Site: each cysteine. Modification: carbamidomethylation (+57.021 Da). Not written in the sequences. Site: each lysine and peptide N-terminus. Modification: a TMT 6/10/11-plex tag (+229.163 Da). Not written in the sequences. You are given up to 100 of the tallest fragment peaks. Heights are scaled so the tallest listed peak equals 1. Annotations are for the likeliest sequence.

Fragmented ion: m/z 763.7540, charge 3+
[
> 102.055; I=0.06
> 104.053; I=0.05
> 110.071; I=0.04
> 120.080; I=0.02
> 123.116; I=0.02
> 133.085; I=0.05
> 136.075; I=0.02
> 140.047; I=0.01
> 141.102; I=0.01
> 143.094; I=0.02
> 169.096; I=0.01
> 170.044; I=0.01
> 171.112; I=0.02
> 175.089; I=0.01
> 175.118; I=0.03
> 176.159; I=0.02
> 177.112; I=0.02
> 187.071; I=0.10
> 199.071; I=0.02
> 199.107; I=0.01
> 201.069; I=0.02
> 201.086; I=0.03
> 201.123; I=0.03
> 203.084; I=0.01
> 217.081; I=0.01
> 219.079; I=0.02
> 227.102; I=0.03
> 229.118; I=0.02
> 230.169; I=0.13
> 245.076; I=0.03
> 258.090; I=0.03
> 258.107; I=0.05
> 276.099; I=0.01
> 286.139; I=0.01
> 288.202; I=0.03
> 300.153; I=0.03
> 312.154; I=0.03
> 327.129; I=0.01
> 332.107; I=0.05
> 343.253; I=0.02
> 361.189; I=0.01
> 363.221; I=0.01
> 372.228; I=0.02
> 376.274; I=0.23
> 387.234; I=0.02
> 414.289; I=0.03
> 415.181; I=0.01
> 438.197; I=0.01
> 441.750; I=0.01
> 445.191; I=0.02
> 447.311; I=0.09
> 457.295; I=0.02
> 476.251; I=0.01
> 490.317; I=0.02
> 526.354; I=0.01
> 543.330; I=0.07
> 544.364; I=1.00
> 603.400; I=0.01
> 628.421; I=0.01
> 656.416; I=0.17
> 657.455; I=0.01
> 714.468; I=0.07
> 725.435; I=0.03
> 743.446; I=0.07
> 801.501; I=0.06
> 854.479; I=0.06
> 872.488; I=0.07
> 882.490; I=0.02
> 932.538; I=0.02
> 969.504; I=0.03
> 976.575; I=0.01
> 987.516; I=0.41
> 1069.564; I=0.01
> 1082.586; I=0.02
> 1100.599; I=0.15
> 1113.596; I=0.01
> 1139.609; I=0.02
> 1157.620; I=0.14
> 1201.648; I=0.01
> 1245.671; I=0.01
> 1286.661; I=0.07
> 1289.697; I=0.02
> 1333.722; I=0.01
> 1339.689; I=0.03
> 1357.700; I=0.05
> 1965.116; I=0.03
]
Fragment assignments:
ion	m/z
y1	376.27
y2	447.31
y3	544.36
y5	714.47
y6	801.50
y7	932.54
b1	343.25
b2	414.29
b3	543.33
b4	656.42
b5	743.45
b6	872.49
b7	987.52
b8	1100.60
b9	1157.62
b10	1286.66
b11	1357.70
y3-18	526.35
b5-18	725.44
b6-18	854.48
b7-18	969.50
b8-18	1082.59
b9-18	1139.61
b11-18	1339.69
a4	628.42
int PA-28	141.10
int PA	169.10
int LG	171.11
int AM-28	175.09
int GE	187.07
int SE-18	199.07
int MS-18	201.07
int AE	201.09
int LS	201.12
int AM	203.08
int SE	217.08
int MS	219.08
int DL	229.12
int ED	245.08
int MSG-18	258.09
int GEA	258.11
int MSG	276.10
int DLG	286.14
int LGE	300.15
int SED	332.11
int EDLG	415.18
int LSED	445.19
Imm-E	102.06
Imm-M	104.05
intact tag	230.17
Best hit: LAELSEDLGEAMSGIPAK
Est. probability: 0.99
Alternatives: -
Molecular formula: C94[13C]8H171N21[15N]2O33S | Error: +2.7 ppm | Matched intensity: 85% | Bond coverage: 16 of 17 | Protein's organism: Nematostella vectensis | Observed mass: 2288.240 Da

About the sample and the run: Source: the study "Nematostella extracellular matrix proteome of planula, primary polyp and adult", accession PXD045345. Biological source: Nematostella vectensis. Sample conditions: material: decellularized mesoglea (extracellular matrix). Protein cleavage by trypsin. Source instrument: Q Exactive.